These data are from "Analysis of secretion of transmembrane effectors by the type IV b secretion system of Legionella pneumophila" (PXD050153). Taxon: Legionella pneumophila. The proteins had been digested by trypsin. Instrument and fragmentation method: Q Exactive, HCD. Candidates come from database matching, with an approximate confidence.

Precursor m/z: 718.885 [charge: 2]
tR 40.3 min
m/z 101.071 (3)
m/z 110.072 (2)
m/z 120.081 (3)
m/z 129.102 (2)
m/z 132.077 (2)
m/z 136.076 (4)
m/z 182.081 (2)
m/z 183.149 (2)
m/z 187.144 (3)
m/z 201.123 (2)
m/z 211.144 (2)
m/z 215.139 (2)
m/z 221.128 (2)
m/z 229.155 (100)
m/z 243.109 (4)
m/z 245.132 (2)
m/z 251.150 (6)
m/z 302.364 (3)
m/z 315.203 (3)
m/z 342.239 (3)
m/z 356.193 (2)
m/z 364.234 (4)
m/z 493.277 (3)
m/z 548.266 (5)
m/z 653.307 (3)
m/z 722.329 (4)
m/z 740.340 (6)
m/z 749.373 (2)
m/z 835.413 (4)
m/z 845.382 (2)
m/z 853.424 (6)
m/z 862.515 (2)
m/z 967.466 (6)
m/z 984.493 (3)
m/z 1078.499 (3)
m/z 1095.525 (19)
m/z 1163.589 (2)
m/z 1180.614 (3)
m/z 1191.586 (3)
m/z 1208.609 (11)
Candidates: {"IHLEC(+57.02)SLNQLPL": 0.99}
Modified residues: carbamidomethylation on C5
Molecular formula: C63H105N17O19S
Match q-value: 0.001
Observed mass: 1435.755 Da
Termini: one end was not made by the enzyme
Residues the ladder does not order: I1-H2, P11-L12
Assigned peaks: 229.155 is y2 | 1095.525 is b9 | 1208.609 is b10 | 740.340 is b6 | 251.150 is b2 | 853.424 is b7 | 967.466 is b8 | 548.266 is b9²⁺ | 243.109 is internal-NQ | 835.413 is b7-H2O | 364.234 is b3 | 722.329 is b6-H2O | 342.239 is y3 | 101.071 is immonium Q | 653.307 is b5 | 1078.499 is b9-NH3 | 493.277 is b4 | 1180.614 is a10 | 1191.586 is b10-NH3 | 110.072 is immonium H | 201.123 is internal-SL | 356.193 is internal-LNQ | 211.144 is y2-H2O